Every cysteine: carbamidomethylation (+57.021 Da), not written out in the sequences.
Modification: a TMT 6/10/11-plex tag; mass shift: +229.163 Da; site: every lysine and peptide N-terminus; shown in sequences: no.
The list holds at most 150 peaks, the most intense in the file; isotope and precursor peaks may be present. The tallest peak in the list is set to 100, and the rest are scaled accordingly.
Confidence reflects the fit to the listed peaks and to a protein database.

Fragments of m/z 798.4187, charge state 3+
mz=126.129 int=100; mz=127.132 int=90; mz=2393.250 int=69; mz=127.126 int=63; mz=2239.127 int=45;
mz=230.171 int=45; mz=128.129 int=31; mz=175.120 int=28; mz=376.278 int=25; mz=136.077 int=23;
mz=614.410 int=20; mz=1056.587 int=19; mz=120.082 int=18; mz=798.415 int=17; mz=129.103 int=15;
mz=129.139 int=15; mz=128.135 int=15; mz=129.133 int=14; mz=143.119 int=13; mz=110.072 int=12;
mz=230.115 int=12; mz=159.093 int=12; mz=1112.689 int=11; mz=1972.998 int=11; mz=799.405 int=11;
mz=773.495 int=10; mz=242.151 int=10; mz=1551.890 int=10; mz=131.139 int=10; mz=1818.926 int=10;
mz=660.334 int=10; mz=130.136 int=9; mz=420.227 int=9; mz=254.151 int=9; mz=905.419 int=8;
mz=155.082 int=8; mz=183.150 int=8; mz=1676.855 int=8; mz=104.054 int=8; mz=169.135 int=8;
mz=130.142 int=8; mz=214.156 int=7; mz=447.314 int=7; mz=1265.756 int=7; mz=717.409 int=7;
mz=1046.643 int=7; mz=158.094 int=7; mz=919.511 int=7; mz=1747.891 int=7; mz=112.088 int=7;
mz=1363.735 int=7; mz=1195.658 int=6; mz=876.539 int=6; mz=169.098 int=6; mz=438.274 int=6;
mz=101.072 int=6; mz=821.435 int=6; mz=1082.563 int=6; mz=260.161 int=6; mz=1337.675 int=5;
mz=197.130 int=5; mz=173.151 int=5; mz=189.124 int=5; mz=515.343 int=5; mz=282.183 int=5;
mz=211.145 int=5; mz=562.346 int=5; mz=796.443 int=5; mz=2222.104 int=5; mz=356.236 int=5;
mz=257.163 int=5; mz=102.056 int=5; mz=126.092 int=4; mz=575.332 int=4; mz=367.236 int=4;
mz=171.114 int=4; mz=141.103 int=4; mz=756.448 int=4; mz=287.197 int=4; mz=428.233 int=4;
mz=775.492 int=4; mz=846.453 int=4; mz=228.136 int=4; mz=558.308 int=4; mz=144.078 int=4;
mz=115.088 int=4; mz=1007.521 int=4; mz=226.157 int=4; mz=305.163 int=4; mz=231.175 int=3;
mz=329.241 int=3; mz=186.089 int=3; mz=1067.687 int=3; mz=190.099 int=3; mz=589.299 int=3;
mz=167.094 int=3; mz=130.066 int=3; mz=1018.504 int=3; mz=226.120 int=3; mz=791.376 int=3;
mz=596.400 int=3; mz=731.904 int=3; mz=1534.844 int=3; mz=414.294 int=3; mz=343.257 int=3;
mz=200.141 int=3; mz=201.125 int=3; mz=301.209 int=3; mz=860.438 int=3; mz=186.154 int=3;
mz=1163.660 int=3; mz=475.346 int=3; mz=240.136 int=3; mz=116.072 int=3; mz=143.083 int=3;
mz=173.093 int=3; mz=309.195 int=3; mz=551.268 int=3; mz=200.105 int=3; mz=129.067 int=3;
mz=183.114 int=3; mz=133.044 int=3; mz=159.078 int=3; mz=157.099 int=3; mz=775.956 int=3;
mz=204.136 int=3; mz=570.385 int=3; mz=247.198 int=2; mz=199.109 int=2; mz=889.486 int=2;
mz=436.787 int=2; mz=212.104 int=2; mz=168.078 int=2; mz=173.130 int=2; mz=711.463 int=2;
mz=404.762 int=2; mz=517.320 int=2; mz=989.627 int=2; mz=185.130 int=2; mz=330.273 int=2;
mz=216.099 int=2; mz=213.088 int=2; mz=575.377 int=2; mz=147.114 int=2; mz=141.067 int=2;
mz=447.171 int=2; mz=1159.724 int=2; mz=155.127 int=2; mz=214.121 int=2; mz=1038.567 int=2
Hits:
1. GNGMAMNLYRPIEAAPGVFR [99%]
Elemental formula: C103[13C]4H170N29[15N]O28S2
Explained intensity: 54%
From protein: NAD-glutamate dehydrogenase (gudB, Q0KBX7)
Protein's organism: Cupriavidus necator
Identified fragments:
m/z 175.120: y1
m/z 575.332: y5
m/z 717.409: y7
m/z 846.453: y8
m/z 1056.587: y10
m/z 589.299: b4
m/z 660.334: b5
m/z 791.376: b6
m/z 905.419: b7
m/z 1018.504: b8
m/z 1337.675: b10
m/z 1676.855: b13
m/z 1747.891: b14
m/z 1818.926: b15
m/z 1972.998: b17
m/z 158.094: y1-NH3
m/z 305.163: y2-NH3
m/z 558.308: y5-NH3
m/z 1038.567: y10-H2O
m/z 1195.658: y11-NH3
m/z 2393.250: parent
m/z 226.120: internal APG
m/z 240.136: internal AAP
m/z 254.151: internal PGV
m/z 102.056: Imm-E
m/z 104.054: Imm-M
m/z 112.088: Imm-R-NH3
m/z 120.082: Imm-F
m/z 136.077: Imm-Y
m/z 230.171: whole tag
m/z 126.129: reporter
m/z 127.126: reporter
m/z 127.132: reporter
m/z 128.129: reporter
m/z 128.135: reporter
m/z 129.133: reporter
m/z 129.139: reporter
m/z 130.136: reporter
m/z 130.142: reporter
m/z 131.139: reporter
m/z 231.175: whole tag M+1

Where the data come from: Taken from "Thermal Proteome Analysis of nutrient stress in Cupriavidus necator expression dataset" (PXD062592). Biological source: Cupriavidus necator H16. Sample details: strain: H16; material: cells. Digestion was done with trypsin. Instrument | Q Exactive. The peak lists were processed by MaxQuant, which moves fragments of known charge to their 1+ m/z.